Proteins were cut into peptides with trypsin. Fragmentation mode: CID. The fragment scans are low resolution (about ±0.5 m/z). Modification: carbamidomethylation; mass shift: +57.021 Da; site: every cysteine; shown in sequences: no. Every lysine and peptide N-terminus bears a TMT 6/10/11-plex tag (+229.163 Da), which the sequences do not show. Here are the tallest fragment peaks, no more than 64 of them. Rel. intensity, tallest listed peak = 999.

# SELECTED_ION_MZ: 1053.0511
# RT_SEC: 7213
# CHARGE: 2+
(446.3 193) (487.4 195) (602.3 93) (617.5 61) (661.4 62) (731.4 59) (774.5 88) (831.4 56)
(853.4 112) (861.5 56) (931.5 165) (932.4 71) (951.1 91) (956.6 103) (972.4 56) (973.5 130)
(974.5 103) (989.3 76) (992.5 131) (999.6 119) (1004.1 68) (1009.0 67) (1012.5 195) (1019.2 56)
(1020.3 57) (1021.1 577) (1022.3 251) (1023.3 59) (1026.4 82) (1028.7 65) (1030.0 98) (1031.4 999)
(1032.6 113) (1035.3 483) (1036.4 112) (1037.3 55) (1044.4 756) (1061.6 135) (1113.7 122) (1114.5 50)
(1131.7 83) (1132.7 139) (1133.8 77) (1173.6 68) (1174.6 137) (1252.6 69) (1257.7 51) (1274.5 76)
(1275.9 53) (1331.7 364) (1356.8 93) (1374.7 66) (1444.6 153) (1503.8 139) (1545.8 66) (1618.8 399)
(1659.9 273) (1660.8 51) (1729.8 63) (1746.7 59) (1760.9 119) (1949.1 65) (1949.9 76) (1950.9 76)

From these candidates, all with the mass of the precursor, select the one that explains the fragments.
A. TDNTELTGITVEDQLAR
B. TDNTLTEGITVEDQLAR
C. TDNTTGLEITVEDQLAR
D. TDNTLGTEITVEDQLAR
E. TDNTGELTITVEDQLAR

Answer D: TDNTLGTEITVEDQLAR.

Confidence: high
Interpreted peaks: b2+ (446.3); y4+ (487.4); y5+ (602.3); b4+ (661.4); y6+ (731.4); b5+ (774.5); b6+ (831.4); y8+ (931.5); prec-H2O++ (1044.4); b8+ (1061.6); y10+ (1173.6); b9+ (1174.6); b10+ (1275.9); y12+ (1331.7); b11-H2O+ (1356.8); b11+ (1374.7); y13+ (1444.6); b12+ (1503.8); y14+ (1545.8); b13+ (1618.8); y15+ (1659.9); y15+ iso1 (1660.8); b14-NH3+ (1729.8)